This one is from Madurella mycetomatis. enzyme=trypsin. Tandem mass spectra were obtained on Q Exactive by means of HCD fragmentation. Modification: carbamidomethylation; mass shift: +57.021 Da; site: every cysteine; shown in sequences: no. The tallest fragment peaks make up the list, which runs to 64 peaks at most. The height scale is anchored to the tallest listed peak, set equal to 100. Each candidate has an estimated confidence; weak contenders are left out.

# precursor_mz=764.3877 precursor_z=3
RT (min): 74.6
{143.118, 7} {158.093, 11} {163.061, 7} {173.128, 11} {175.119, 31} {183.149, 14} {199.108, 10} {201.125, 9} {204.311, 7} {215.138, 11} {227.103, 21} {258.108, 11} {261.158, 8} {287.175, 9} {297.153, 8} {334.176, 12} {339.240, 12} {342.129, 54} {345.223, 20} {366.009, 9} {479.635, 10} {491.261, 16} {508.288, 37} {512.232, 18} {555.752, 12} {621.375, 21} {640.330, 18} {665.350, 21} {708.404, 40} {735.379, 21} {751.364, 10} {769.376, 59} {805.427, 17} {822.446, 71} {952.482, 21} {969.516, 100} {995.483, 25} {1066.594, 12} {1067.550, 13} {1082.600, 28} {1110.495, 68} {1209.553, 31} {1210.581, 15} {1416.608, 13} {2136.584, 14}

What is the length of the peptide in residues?
20 residues in total.

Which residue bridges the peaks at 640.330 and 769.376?
Observed difference: 129.046. Matching residue: glutamate (E). Residue mass: 129.043.

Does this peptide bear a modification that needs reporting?
No, none.

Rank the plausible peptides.
KPIEGDEPEDVLFNSLYGLR [0.99]

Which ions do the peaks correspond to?
y1-NH3 (158.093), internal SL-CO (173.128), y1 (175.119), internal EP-CO (199.108), internal SL (201.125), internal EP (227.103), internal LF (261.158), internal LYG (334.176), b3 (339.240), internal DEP (342.129), y3 (345.223), y4-NH3 (491.261), y4 (508.288), internal PIEGD (512.232), b10²⁺ (555.752), y5 (621.375), b6 (640.330), y6 (708.404), b7-H2O (751.364), b7 (769.376), y7-NH3 (805.427), y7 (822.446), y8-NH3 (952.482), y8 (969.516), y9 (1082.600), b10 (1110.495)

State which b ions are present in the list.
b3, b6, b7 and b10.

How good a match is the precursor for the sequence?
Compared with the calculated m/z (764.3900), the error amounts to -3.0 ppm.

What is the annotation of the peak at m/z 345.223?
The ion y3 gives the peak at m/z 345.223; it corresponds to the last 3 residues (GLR), charge 1+.